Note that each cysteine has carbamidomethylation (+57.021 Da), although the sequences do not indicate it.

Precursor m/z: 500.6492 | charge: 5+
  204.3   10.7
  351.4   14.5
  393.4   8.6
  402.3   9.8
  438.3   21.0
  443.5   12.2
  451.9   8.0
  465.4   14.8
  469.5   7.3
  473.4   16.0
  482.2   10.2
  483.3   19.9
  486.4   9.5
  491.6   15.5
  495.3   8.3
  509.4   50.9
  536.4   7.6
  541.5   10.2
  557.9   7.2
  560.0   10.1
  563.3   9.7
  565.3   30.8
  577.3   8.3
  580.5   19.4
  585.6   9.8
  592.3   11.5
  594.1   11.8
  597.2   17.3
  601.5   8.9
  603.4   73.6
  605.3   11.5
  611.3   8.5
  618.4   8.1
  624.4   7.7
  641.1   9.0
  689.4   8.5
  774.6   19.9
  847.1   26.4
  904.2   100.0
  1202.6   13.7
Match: VCHAHPTVSEAFREANLAASFGK, very strong
Chemical formula: C109H167N33O33S; Calculated mass: 2498.2125 Da; Matched intensity: 60%; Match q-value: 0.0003; From protein: Dihydrolipoyl dehydrogenase (DLD, A0A6J0SFW3); Residues: 482-504; Organism: Pogona vitticeps; Measured neutral mass: 2498.210 Da
Peaks accounted for:
y_2: 204.3
y_3: 351.4
b_7++: 402.3
y_4: 438.3
b_8++: 451.9
b_9++: 495.3
y_5: 509.4
b_14+++: 541.5
b_10++: 560.0
b_15+++: 565.3
y_6: 580.5
b_16+++: 603.4
b_5: 605.3
b_17+++: 641.1
b_15++: 847.1
b_16++: 904.2

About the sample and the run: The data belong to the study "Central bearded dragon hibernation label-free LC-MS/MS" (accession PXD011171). Organism of origin: Pogona vitticeps. Protease used: trypsin. The instrument in this experiment was Orbitrap Fusion Lumos. The fragment scans are low resolution (about ±0.5 m/z).